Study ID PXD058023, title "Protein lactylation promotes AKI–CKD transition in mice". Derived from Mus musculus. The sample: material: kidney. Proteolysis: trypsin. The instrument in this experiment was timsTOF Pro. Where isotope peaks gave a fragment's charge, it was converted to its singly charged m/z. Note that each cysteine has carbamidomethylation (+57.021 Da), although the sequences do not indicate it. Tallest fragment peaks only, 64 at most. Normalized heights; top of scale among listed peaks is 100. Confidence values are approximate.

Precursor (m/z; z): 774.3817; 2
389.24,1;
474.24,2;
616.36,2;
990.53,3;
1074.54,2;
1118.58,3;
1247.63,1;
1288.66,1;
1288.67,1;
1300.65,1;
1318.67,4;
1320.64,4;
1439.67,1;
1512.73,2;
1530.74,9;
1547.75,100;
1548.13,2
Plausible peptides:
#1 MQK(hib)DGEESPTVLK | 0.40
Peak assignments: precursor (1547.75) | y10 (1074.54) | b3 (474.24) | y11 (1288.66)